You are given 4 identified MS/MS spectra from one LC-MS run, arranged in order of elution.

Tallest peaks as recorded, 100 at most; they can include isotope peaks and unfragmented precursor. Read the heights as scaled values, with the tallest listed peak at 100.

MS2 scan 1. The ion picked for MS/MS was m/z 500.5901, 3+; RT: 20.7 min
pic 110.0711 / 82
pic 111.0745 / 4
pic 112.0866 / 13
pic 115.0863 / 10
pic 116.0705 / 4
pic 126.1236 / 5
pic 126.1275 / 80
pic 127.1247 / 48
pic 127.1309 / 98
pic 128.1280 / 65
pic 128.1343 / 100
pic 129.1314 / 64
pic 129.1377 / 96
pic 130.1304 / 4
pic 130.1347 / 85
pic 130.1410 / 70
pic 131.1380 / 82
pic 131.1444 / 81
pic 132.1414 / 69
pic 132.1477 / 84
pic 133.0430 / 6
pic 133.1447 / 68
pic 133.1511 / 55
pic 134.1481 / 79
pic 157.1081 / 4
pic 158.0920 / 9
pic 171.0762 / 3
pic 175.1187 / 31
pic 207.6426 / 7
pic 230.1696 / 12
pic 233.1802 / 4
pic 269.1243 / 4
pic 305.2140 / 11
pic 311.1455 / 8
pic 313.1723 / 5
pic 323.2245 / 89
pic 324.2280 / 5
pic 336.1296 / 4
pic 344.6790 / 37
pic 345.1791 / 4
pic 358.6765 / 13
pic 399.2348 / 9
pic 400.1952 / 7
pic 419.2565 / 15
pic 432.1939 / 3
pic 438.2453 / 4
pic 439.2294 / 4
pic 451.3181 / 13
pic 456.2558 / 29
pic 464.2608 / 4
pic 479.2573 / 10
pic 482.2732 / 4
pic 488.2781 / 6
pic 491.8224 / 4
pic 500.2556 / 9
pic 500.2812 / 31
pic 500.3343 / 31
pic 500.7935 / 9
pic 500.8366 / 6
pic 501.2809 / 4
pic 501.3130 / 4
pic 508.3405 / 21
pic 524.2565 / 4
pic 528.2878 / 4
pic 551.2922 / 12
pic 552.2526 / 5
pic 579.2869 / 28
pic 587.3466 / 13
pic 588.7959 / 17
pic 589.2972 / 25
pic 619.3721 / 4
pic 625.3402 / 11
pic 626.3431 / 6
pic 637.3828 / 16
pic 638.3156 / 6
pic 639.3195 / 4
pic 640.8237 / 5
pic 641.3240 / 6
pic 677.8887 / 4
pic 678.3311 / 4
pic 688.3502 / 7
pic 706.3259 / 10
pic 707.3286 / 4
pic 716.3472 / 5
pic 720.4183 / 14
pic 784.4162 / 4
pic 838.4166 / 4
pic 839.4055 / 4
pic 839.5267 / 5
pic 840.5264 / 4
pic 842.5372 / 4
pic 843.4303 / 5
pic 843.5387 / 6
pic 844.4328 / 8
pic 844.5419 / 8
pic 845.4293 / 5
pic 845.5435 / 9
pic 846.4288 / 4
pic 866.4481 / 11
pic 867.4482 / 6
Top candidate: [TMTpro]-NC[Carbamidomethyl]HM[Oxidation]EGK[TMTpro]
Estimated confidence: 99%
Next best: none in contention
Modified residues: a TMTpro tag on the N-terminus, carbamidomethylation on C2, oxidation on M4 and a TMTpro tag on K7 | Cleavages seen: 6 of 6 | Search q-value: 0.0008
Fragment assignments: 110.0711 imm. H; 111.0745 imm. H isotope; 126.1236 reporter ion; 126.1275 reporter ion; 127.1247 reporter ion; 127.1309 reporter ion; 128.1280 reporter ion; 128.1343 reporter ion; 129.1314 reporter ion; 129.1377 reporter ion; 130.1304 reporter ion; 130.1347 reporter ion; 130.1410 reporter ion; 131.1380 reporter ion; 131.1444 reporter ion; 132.1414 reporter ion; 132.1477 reporter ion; 133.0430 imm. C(cam); 133.1447 reporter ion; 133.1511 reporter ion; 134.1481 reporter ion; 305.2140 intact tag; 358.6765 b3++; 419.2565 b1+; 432.1939 b4++; 451.3181 y1+; 479.2573 parent-CH4SO+++; 508.3405 y2+; 551.2922 a2+; 579.2869 b2+; 619.3721 y3-H2O+; 637.3828 y3+; 688.3502 a3+; 716.3472 b3+; 720.4183 y4-CH4SO+; 784.4162 y4+

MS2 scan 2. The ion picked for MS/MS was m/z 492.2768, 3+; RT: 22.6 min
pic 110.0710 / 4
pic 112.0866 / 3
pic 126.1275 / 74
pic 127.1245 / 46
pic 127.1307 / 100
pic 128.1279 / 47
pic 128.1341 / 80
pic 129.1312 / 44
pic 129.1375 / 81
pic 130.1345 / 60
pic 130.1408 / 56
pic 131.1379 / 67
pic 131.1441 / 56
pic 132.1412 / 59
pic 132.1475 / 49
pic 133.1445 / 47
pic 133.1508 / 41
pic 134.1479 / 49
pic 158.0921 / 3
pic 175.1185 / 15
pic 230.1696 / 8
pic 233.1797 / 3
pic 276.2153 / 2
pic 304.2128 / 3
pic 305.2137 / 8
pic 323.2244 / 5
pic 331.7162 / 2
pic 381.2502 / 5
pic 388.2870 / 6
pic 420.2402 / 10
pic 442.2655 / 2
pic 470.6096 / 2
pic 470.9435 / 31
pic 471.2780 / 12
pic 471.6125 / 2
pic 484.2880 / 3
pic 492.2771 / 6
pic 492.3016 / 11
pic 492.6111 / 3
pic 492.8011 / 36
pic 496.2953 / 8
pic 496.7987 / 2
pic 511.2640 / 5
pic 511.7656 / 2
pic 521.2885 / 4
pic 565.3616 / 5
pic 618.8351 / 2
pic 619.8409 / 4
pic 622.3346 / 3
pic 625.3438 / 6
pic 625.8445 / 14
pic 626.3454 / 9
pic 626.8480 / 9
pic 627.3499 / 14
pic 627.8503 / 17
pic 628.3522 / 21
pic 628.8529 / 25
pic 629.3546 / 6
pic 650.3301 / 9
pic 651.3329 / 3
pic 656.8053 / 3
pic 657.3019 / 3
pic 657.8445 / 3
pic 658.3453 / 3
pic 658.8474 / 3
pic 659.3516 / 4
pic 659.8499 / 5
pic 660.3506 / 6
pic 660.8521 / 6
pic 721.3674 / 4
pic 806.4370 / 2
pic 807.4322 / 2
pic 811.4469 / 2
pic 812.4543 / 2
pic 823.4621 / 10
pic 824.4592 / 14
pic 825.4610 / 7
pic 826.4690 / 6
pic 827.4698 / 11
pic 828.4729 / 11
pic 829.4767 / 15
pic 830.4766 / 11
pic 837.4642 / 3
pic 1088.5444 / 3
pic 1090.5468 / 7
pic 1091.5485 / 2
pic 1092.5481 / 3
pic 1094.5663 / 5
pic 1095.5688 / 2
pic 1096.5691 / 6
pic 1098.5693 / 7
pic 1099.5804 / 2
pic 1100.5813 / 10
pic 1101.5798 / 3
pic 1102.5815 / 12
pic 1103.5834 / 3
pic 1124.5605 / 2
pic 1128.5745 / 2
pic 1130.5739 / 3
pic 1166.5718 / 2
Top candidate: [TMTpro]-DTEAM[Oxidation]K[TMTpro]R
Estimated confidence: 90%
Next best: none in contention
Modified residues: a TMTpro tag on the N-terminus, oxidation on M5 and a TMTpro tag on K6 | Cleavages seen: 6 of 6 | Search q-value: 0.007
Fragment assignments: 112.0866 imm. R-NH3; 126.1275 reporter ion; 127.1245 reporter ion; 127.1307 reporter ion; 128.1279 reporter ion; 128.1341 reporter ion; 129.1312 reporter ion; 129.1375 reporter ion; 130.1345 reporter ion; 130.1408 reporter ion; 131.1379 reporter ion; 131.1441 reporter ion; 132.1412 reporter ion; 132.1475 reporter ion; 133.1445 reporter ion; 133.1508 reporter ion; 134.1479 reporter ion; 158.0921 y1-NH3+; 175.1185 y1+; 304.2128 y2++; 305.2137 intact tag; 420.2402 b1+; 470.9435 parent-CH4SO+++; 471.2780 parent-CH4SO+++ isotope; 471.6125 parent-CH4SO+++ 2nd isotope; 492.2771 parent+++; 492.6111 parent+++ isotope; 521.2885 b2+; 622.3346 a3+; 650.3301 b3+; 651.3329 b3+ isotope; 721.3674 b4+

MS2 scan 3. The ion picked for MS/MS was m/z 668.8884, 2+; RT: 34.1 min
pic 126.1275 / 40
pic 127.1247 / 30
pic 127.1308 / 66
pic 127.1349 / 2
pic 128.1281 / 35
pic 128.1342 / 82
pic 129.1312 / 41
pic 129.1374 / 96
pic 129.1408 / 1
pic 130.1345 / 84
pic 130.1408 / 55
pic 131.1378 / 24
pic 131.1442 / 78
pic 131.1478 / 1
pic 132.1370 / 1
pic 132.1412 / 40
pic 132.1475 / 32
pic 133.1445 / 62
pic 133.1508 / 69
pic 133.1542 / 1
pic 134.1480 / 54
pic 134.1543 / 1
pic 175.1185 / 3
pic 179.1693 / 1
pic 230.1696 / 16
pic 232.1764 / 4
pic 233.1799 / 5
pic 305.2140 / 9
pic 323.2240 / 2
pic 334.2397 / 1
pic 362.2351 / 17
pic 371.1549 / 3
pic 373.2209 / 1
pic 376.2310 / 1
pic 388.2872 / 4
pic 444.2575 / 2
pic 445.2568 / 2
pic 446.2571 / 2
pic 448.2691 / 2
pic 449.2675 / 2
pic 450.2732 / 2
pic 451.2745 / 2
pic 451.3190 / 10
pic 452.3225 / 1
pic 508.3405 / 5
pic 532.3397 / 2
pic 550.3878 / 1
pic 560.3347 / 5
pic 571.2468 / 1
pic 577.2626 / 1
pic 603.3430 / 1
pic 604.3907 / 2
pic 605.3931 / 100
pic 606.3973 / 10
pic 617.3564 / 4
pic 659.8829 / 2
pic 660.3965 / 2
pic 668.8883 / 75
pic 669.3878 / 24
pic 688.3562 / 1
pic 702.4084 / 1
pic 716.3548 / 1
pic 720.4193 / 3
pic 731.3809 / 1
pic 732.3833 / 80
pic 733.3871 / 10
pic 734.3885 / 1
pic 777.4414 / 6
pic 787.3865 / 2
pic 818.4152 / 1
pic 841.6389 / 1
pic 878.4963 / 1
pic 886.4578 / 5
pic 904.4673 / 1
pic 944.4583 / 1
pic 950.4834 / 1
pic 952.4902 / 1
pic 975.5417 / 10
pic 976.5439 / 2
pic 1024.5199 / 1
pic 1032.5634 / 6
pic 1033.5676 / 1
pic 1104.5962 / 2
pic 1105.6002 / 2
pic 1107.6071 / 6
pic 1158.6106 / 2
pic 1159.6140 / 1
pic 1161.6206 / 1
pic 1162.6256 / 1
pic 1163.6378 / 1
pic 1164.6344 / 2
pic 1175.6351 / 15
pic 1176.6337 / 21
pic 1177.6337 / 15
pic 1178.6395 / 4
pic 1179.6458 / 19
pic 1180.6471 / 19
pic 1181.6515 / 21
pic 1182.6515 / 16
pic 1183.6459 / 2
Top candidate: [TMTpro]-GPTGDPGK[TMTpro]
Estimated confidence: 99%
Next best: none in contention
Modified residues: a TMTpro tag on the N-terminus and a TMTpro tag on K8 | Cleavages seen: 7 of 7 | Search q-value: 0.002
Fragment assignments: 126.1275 reporter ion; 127.1247 reporter ion; 127.1308 reporter ion; 127.1349 reporter ion; 128.1281 reporter ion; 128.1342 reporter ion; 129.1312 reporter ion; 129.1374 reporter ion; 129.1408 reporter ion; 130.1345 reporter ion; 130.1408 reporter ion; 131.1378 reporter ion; 131.1442 reporter ion; 131.1478 reporter ion; 132.1370 reporter ion; 132.1412 reporter ion; 132.1475 reporter ion; 133.1445 reporter ion; 133.1508 reporter ion; 133.1542 reporter ion; 134.1480 reporter ion; 134.1543 reporter ion; 305.2140 intact tag; 334.2397 a1+; 362.2351 b1+; 371.1549 int(PTGD); 451.3190 y1+; 452.3225 y1+ isotope; 508.3405 y2+; 532.3397 a3+; 560.3347 b3+; 605.3931 y3+; 606.3973 y3+ isotope; 617.3564 b4+; 659.8829 parent-H2O++; 668.8883 parent++; 669.3878 parent++ isotope; 702.4084 y4-H2O+; 720.4193 y4+; 732.3833 b5+; 733.3871 b5+ isotope; 734.3885 b5+ 2nd isotope; 777.4414 y5+; 878.4963 y6+; 886.4578 b7+; 975.5417 y7+; 976.5439 y7+ isotope

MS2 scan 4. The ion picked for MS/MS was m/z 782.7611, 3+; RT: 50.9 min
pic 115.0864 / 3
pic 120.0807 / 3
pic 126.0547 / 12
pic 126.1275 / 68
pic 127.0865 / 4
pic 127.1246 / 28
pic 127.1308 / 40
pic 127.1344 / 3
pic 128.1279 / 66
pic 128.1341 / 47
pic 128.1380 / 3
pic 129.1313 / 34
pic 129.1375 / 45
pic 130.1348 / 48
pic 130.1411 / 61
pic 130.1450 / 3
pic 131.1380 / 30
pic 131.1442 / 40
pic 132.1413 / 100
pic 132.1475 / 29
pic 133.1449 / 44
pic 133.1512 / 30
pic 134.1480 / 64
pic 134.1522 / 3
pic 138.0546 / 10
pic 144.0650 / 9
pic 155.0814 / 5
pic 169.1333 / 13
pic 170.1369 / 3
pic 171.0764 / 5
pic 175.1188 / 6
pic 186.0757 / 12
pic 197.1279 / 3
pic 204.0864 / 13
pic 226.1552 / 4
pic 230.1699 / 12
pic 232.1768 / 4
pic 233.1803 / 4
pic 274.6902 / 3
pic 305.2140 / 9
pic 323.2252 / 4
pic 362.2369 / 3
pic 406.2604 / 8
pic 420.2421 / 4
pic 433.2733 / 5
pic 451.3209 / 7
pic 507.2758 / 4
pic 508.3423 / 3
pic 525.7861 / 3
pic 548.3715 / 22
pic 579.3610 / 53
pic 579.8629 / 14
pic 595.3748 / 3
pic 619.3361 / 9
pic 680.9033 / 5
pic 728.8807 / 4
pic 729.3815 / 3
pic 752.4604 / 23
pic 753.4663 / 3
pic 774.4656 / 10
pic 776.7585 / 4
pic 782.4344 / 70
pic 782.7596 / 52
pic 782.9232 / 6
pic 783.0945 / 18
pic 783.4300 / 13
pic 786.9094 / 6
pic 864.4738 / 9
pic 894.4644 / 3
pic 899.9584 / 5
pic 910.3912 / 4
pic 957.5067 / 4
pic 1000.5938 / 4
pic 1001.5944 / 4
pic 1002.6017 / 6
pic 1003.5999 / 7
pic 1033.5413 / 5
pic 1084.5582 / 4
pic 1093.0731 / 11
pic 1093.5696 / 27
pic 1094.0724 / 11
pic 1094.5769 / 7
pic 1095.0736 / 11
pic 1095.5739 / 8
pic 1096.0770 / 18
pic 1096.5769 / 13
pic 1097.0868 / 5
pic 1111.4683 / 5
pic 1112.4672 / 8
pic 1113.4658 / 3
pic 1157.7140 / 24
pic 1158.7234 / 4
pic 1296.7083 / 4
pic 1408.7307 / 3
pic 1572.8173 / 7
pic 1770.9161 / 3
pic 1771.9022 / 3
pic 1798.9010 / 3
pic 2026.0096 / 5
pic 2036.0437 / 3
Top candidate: [TMTpro]-QADFQRPPGAAEPEPK[TMTpro]
Estimated confidence: 99%
Next best: none in contention
Modified residues: a TMTpro tag on the N-terminus and a TMTpro tag on K16 | Cleavages seen: 7 of 15 | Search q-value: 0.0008
Fragment assignments: 120.0807 imm. F; 126.1275 reporter ion; 127.1246 reporter ion; 127.1308 reporter ion; 127.1344 reporter ion; 128.1279 reporter ion; 128.1341 reporter ion; 128.1380 reporter ion; 129.1313 reporter ion; 129.1375 reporter ion; 130.1348 reporter ion; 130.1411 reporter ion; 130.1450 reporter ion; 131.1380 reporter ion; 131.1442 reporter ion; 132.1413 reporter ion; 132.1475 reporter ion; 133.1449 reporter ion; 133.1512 reporter ion; 134.1480 reporter ion; 134.1522 reporter ion; 274.6902 y2++; 305.2140 intact tag; 433.2733 b1+; 451.3209 y1+; 525.7861 b6++; 548.3715 y2+; 619.3361 b3+; 774.4656 y4+; 776.7585 parent-H2O+++; 782.7596 parent+++; 783.0945 parent+++ isotope; 783.4300 parent+++ 2nd isotope; 786.9094 b12++; 864.4738 y13++; 894.4644 b5+; 899.9584 b14++; 957.5067 y15++; 1033.5413 b6-NH3+; 1296.7083 y10+; 1572.8173 b12+; 1770.9161 a14+; 1798.9010 b14+

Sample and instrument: The sample was prepared from Homo sapiens. The protease here was trypsin. Precursors were fragmented using HCD; instrument: Orbitrap Exploris 480.